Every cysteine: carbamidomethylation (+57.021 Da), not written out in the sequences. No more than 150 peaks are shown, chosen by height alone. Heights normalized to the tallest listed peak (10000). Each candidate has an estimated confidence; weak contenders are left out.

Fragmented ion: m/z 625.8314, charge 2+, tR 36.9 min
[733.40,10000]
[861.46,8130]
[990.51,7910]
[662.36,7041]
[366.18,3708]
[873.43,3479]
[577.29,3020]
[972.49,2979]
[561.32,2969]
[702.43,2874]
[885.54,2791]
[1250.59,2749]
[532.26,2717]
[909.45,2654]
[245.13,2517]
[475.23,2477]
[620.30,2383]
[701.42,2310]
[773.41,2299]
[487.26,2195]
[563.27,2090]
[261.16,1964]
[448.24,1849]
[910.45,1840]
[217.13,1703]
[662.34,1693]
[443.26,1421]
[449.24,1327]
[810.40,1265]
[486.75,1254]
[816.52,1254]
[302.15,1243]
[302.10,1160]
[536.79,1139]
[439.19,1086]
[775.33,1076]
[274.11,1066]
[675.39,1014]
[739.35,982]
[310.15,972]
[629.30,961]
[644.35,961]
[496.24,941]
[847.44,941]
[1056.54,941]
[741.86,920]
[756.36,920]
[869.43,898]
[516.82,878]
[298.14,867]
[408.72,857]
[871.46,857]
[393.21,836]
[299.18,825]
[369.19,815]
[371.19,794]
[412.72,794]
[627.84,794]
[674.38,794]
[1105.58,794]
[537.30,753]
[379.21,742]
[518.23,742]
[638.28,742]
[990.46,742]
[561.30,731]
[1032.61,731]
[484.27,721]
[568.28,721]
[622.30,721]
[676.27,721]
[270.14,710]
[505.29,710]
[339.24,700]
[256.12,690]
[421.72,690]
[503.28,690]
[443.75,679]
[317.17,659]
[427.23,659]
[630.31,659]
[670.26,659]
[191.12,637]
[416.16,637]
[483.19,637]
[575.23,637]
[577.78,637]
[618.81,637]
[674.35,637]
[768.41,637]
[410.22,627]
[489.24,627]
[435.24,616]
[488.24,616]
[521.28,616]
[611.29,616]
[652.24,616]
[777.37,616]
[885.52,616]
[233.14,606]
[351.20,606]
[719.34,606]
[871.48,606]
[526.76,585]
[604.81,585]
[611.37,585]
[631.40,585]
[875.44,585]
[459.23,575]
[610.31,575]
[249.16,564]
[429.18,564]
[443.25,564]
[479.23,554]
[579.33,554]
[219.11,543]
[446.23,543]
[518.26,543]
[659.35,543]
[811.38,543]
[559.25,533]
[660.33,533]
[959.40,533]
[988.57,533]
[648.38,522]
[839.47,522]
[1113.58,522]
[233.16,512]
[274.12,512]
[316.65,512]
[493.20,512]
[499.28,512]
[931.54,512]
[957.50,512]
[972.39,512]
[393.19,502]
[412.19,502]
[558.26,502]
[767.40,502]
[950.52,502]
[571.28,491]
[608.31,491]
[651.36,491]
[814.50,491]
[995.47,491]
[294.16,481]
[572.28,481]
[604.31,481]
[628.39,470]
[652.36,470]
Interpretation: FLEQATLCLR
Confidence: very strong
Calculated mass: 1249.6489 Da | Precursor mass error: -0.5 ppm | Matched intensity: 21% | Bond coverage: 5 of 9 | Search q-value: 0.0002 | Order taken from the database: F1-L2, A5-T6, C8-R10
Peaks accounted for:
  448.24 y3+
  561.32 y4+
  733.40 y6+
  861.46 y7+
  990.51 y8+
  261.16 b2+
  518.26 b4+
  972.49 y8-H2O+
  486.75 y8-H2O++

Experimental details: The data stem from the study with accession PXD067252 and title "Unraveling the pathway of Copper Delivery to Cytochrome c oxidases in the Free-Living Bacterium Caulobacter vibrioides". The sample is from Caulobacter vibrioides NA1000. Sample details: strain: NA1000; material: whole cells. Cleaved with trypsin. These spectra were measured on timsTOF Pro.